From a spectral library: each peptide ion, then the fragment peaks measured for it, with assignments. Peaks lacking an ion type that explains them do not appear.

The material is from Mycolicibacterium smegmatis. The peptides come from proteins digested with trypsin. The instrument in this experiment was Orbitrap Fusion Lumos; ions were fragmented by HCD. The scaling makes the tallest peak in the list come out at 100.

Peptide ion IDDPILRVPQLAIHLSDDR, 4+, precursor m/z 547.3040
m/z = 175.118, intensity = 17, label = y1
m/z = 201.122, intensity = 16, label = a2
m/z = 229.117, intensity = 20, label = b2
m/z = 290.145, intensity = 51, label = y2
m/z = 344.144, intensity = 10, label = b3
m/z = 371.676, intensity = 33, label = y6(2+)
m/z = 428.217, intensity = 7, label = y7(2+)
m/z = 453.208, intensity = 6, label = internal HLSD
m/z = 492.202, intensity = 18, label = y4
m/z = 544.974, intensity = 10, label = y14(3+)
m/z = 574.321, intensity = 6, label = b10(2+)
m/z = 615.020, intensity = 100, label = y16(3+)
m/z = 653.363, intensity = 37, label = y17(3+)
m/z = 691.705, intensity = 42, label = y18(3+)
m/z = 742.344, intensity = 35, label = y6
m/z = 816.959, intensity = 9, label = y14(2+)
m/z = 855.427, intensity = 13, label = y7
m/z = 922.027, intensity = 4, label = y16(2+)
m/z = 926.466, intensity = 7, label = y8
m/z = 1039.543, intensity = 5, label = y9
m/z = 1331.758, intensity = 7, label = b12
Chance of being right: 99%

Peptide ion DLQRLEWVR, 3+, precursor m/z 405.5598
m/z = 158.092, intensity = 5, label = y1-NH3
m/z = 159.091, intensity = 6, label = imm(W)
m/z = 175.118, intensity = 27, label = y1
m/z = 201.122, intensity = 90, label = a2
m/z = 229.117, intensity = 6, label = b2
m/z = 274.186, intensity = 10, label = y2
m/z = 285.166, intensity = 4, label = internal QR
m/z = 398.250, intensity = 2, label = internal LQR
m/z = 460.265, intensity = 29, label = y3
m/z = 484.773, intensity = 22, label = y7-H2O(2+)
m/z = 485.267, intensity = 36, label = y7-NH3(2+)
m/z = 493.778, intensity = 100, label = y7(2+)
m/z = 513.275, intensity = 7, label = b4
m/z = 527.290, intensity = 9, label = internal QRLE
m/z = 550.319, intensity = 8, label = y8(2+)
m/z = 589.306, intensity = 10, label = y4
m/z = 626.358, intensity = 1, label = b5
m/z = 685.370, intensity = 2, label = y5-NH3
m/z = 702.389, intensity = 13, label = y5
m/z = 841.468, intensity = 1, label = y6-NH3
Chance of being right: 99%